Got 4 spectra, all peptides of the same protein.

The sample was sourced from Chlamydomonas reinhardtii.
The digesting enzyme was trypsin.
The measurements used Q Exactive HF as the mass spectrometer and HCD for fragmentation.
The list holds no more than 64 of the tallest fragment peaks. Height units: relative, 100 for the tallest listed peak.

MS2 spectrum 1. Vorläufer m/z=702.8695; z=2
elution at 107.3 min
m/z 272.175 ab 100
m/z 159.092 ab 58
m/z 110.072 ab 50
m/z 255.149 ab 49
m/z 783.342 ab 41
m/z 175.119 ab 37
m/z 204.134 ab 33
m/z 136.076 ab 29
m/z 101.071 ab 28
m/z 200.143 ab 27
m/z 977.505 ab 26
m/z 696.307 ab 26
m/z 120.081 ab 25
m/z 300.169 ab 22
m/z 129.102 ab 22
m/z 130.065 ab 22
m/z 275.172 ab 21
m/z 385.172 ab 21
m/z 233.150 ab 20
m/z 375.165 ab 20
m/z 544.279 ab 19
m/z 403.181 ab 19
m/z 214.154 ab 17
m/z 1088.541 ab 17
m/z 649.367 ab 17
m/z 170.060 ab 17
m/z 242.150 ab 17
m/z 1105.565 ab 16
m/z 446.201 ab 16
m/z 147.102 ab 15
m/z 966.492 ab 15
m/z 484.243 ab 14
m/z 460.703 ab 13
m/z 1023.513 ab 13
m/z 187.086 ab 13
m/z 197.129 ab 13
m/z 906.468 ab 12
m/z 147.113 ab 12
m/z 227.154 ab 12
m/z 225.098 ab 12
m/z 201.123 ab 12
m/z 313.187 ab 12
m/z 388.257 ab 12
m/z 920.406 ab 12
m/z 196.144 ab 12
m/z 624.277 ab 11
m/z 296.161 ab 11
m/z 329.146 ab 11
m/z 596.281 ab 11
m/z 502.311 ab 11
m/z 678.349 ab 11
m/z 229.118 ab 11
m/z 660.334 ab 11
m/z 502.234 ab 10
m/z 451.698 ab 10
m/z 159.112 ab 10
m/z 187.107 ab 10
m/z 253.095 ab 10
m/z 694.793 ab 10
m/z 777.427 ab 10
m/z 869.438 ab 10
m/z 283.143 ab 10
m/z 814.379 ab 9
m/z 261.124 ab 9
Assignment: WLQAEQFNLAGK (99%)
Peaks accounted for:
101.071: Q immonium
120.081: F immonium
129.102: y1-H2O
147.113: y1
159.092: W immonium
187.107: y2-NH3
204.134: y2
242.150: LAG internal
272.175: a2
275.172: y3
300.169: b2
313.187: LQA internal
329.146: QAE internal
388.257: y4
544.279: y10-H2O^2+
649.367: y6
777.427: y7
906.468: y8
977.505: y9
1088.541: y10-NH3
1105.565: y10

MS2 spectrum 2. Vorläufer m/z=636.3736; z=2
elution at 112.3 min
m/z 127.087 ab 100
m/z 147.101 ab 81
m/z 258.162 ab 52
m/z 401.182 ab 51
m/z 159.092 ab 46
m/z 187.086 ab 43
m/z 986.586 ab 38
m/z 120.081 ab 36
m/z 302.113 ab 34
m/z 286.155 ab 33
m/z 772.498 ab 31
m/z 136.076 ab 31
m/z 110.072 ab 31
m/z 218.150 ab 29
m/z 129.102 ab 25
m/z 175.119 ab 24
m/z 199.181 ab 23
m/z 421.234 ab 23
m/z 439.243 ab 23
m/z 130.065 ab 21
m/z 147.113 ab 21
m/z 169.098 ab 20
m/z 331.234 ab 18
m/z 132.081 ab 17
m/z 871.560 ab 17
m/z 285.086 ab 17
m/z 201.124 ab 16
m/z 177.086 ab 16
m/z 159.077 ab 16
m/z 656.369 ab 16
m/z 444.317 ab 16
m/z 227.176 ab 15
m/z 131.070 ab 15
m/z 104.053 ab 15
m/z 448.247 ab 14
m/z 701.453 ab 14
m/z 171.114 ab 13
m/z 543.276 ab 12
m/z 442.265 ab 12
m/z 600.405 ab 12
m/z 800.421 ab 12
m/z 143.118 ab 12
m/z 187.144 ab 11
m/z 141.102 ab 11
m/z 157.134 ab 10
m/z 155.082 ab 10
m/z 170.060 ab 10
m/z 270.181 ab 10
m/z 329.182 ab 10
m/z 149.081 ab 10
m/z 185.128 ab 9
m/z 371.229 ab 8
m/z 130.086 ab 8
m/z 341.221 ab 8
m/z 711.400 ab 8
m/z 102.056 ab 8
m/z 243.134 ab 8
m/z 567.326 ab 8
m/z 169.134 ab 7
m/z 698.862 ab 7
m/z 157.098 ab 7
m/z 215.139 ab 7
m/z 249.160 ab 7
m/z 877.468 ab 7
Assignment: VWDVATGVLIAK (99%)
Peaks accounted for:
129.102: y1-H2O
130.086: y1-NH3
147.113: y1
159.092: W immonium
201.124: y2-NH3
218.150: y2
258.162: a2
270.181: GVL internal
286.155: b2
329.182: VATG internal
331.234: y3
371.229: TGVL internal
401.182: b3
444.317: y4
600.405: y6
701.453: y7
772.498: y8
871.560: y9
986.586: y10

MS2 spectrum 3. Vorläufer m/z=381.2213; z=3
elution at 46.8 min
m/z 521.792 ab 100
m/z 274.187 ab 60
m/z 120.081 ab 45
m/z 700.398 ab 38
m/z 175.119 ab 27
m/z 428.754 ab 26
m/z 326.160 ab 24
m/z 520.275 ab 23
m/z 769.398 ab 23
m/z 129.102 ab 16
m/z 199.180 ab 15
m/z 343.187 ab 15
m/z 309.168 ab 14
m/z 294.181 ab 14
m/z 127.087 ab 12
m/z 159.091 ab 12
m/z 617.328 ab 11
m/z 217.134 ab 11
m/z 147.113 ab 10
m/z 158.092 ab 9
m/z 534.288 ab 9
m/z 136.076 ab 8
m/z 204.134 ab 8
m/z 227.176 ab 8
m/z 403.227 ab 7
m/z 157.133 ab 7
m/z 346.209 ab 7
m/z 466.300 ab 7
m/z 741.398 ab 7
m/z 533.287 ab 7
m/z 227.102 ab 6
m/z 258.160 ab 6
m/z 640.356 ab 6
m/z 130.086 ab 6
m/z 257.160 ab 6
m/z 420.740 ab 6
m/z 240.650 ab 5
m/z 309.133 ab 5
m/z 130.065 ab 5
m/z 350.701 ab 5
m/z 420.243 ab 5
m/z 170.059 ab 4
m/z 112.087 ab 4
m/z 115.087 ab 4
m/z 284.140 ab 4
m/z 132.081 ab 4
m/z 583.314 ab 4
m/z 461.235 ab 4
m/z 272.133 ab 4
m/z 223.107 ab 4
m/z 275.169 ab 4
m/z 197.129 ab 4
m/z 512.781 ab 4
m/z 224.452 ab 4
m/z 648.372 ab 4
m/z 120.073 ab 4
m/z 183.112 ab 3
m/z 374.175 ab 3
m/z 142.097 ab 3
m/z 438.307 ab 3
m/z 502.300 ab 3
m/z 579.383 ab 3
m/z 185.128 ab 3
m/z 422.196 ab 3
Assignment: VWRPTVEVR (99%)
Peaks accounted for:
112.087: R-NH3 immonium
158.092: y1-NH3
159.091: W immonium
175.119: y1
257.160: y2-NH3
258.160: a2
274.187: y2
343.187: WR internal
350.701: y6^2+
403.227: y3
420.243: y7-NH3^2+
428.754: y7^2+
502.300: y4
521.792: y8^2+
640.356: b5
700.398: y6

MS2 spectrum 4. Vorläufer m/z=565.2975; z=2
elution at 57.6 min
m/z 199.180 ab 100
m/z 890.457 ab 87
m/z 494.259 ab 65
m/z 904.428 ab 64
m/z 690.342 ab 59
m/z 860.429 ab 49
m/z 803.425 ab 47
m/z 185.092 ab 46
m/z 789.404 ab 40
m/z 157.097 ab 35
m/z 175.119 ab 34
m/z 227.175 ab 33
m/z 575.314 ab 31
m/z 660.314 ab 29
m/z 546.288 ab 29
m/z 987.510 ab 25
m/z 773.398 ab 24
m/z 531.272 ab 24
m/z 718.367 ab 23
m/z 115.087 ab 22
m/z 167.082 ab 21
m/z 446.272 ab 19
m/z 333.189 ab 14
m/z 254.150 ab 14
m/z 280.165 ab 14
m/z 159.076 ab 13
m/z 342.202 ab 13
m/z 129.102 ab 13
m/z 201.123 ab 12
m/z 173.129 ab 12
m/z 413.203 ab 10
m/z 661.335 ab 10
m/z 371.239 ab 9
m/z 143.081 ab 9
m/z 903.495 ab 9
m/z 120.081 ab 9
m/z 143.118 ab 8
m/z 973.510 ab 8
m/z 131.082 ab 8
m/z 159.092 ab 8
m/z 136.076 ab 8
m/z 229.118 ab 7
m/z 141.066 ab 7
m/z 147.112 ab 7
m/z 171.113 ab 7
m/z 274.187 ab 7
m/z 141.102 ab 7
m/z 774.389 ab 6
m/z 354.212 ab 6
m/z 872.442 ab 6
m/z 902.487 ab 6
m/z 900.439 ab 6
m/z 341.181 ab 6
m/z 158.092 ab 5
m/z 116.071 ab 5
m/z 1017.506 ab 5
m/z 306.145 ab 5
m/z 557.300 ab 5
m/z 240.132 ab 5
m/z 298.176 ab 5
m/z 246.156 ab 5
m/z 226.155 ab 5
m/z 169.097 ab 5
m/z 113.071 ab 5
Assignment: AAPSLDELSAR (99%)
Peaks accounted for:
115.087: a2
143.081: b2
158.092: y1-NH3
175.119: y1
240.132: b3
246.156: y2
280.165: PSL-H2O internal
298.176: PSL internal
333.189: y3
413.203: PSLD internal
446.272: y4
494.259: y9^2+
557.300: y5-H2O
575.314: y5
690.342: y6
803.425: y7
872.442: y8-H2O
890.457: y8
987.510: y9
Probably co-isolated: GTLSLEC[Carbamidomethyl]PVR [z=2] - b2 159.076, y2 274.187, y3 371.239, y4 531.272, y5 660.314, y6 773.398, y7 860.429, y8 973.510

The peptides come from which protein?
NACHT domain-containing protein (CHLRE_17g723450v5, A0A2K3CQG1).